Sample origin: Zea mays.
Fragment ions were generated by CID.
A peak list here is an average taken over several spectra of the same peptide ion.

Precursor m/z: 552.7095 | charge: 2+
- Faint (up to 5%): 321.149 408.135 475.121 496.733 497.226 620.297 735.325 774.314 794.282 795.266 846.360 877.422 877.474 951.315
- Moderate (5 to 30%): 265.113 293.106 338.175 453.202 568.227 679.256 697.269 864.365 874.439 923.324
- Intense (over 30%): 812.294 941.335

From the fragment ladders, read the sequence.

The precursor is at m/z 552.7095, its charge is 2+, and its neutral mass is 1103.404 Da.

y series, C-terminal residue first, counted from water plus a proton (19.018):
y2 338.175: +319.157 = maybe R + Y; order not shown
y3 453.202: +115.027 = D
y4 568.227: +115.025 = D
y5 697.269: +129.042 = E
y6 812.294: +115.025 = D
y7 941.335: +129.041 = E
Taking the last y ion from MH+ leaves 163.08 = Y

From the N-terminus, the b series, with one proton (1.007) as its origin:
b2 293.106: +292.099 = maybe E + Y; order not shown
b3 408.135: +115.029 = D

Combined: YEDEDD{319.157}. These steps give only the mass of each gap.

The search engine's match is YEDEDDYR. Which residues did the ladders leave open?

319.157 = YR (calculated 319.164)
Whole peptide: calculated 1103.404 Da, measured 1103.404.

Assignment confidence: 99%
Peaks accounted for: a2 = 265.11, b2 = 293.11, y2-NH3 = 321.15, y2 = 338.18, b3 = 408.14, y3 = 453.20, int DEDD = 475.12, y4 = 568.23, y5-H2O = 679.26, y5 = 697.27, y6-H2O = 794.28, y6-NH3 = 795.27, y6 = 812.29, y7-H2O = 923.32, y7 = 941.34